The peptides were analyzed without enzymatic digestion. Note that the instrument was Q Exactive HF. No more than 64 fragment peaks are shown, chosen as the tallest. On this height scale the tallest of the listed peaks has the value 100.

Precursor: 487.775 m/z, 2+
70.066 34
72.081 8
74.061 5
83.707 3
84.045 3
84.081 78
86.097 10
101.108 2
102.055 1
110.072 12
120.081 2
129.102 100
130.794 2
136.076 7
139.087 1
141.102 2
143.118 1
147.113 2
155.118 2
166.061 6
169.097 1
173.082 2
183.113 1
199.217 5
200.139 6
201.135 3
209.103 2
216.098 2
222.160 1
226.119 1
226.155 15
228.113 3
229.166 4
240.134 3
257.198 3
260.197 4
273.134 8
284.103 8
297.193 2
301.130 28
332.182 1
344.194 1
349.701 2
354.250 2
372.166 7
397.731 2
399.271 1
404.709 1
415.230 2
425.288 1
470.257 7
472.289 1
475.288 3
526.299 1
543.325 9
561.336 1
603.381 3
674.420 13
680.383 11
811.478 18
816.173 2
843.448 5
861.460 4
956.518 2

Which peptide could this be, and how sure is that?
YHAKSQKL
Confidence: 99%

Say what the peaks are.
260.197 -> y(2) +KL, 475.288 -> y(4) +SQ, 603.381 -> y(5) +K, 674.420 -> y(6) +A, 811.478 -> y(7) +H, 301.130 -> b(2) +YH, 372.166 -> b(3) +A, 843.448 -> b(7), 397.731 -> y(7)-17(2+), 273.134 -> a(2), 344.194 -> int. KSQ, 415.230 -> int. AKSQ, 472.289 -> int. KSQK, 84.045 -> immonium Q-17, 84.081 -> immonium K-17, 86.097 -> immonium L/I, 101.108 -> immonium K, 110.072 -> immonium H, 136.076 -> immonium Y

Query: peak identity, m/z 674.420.
Identity of m/z 674.420: y(6) - the last 6 residues (AKSQKL), charge 1+.

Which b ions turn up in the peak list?
b2, b3 and b7.